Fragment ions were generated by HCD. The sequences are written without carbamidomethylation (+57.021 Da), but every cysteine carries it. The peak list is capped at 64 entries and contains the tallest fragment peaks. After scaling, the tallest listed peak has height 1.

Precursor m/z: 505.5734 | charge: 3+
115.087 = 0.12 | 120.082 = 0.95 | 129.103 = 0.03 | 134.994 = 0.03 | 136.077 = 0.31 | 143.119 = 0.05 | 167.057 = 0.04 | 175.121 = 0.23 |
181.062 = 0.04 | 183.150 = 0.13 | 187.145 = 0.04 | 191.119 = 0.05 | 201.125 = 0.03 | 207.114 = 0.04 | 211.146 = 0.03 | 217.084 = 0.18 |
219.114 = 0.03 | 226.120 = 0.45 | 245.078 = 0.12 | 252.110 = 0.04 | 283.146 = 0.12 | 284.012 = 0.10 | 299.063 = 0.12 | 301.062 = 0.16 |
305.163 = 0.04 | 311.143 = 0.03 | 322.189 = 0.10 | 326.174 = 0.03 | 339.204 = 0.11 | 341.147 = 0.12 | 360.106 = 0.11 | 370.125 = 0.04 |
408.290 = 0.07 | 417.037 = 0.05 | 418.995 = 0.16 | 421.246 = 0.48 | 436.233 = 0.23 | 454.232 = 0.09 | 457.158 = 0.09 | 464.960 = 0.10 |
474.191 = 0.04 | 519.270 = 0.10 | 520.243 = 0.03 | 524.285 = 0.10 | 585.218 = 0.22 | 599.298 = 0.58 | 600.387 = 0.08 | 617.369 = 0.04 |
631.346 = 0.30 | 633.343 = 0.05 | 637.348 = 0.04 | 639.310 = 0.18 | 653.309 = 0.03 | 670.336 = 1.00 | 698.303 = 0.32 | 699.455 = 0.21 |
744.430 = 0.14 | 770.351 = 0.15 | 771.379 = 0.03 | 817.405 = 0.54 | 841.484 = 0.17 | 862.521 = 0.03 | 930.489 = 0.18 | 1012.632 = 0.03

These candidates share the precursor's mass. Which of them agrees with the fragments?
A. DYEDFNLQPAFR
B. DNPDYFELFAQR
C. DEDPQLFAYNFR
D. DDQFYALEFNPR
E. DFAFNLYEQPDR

C, namely DEDPQLFAYNFR. Compare the matched b and y ions: 2 for A, 1 for B, 12 for C, 1 for D and 1 for E.

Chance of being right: 99%
Peak identities:
m/z 670.336: y5
m/z 120.082: imm(F)
m/z 599.298: y4
m/z 817.405: y6
m/z 226.120: internal-PQ
m/z 698.303: b6
m/z 136.077: imm(Y)
m/z 175.121: y1
m/z 436.233: y3
m/z 585.218: b5
m/z 217.084: a2
m/z 930.489: y7
m/z 341.147: internal-DPQ
m/z 245.078: b2
m/z 339.204: internal-PQL
m/z 360.106: b3
m/z 322.189: y2
m/z 454.232: internal-DPQL
m/z 457.158: b4
m/z 191.119: internal-FA-CO
m/z 305.163: y2-NH3
m/z 653.309: y5-NH3
m/z 219.114: internal-FA